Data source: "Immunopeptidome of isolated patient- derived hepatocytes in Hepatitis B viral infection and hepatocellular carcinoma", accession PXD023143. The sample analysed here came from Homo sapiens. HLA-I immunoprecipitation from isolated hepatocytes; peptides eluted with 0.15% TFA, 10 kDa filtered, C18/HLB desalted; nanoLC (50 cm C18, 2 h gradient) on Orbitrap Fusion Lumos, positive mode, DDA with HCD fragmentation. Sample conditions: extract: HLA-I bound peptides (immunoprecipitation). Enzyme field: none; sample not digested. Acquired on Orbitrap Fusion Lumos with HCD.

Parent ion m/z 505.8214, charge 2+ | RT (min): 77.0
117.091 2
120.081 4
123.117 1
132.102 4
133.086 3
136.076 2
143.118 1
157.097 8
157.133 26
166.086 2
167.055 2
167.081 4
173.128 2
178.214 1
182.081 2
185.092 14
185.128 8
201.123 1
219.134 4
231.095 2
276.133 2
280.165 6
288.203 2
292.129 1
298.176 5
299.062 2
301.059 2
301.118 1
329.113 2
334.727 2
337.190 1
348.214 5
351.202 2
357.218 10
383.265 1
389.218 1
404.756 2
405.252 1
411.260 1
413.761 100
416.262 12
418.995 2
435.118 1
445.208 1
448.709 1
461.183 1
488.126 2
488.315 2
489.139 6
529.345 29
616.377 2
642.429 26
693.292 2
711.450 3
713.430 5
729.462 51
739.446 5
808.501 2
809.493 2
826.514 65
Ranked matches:
#1 ALPSILQRI | 99%
Precursor mass error: -0.2 ppm | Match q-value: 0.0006 | Protein: Vacuolar protein sorting-associated protein 8 homolog (VPS8, Q8N3P4) | Species: Homo sapiens | Precursor neutral mass: 1009.628 Da
Ions assigned: 132.10 y1, 288.20 y2, 416.26 y3, 529.35 y4, 642.43 y5, 729.46 y6, 826.51 y7, 413.76 y7(2+), 185.13 b2, 711.45 y6-18, 808.50 y7-18, 809.49 y7-17, 404.76 y7-18(2+), 405.25 y7-17(2+), 351.20 b4-18, 157.13 a2, 157.10 int(PS-28), 167.08 int(PS-18), 173.13 int(SI-28), 185.09 int(PS), 201.12 int(SI), 280.17 int(LPS-18), 298.18 int(LPS), 411.26 int(LPSI)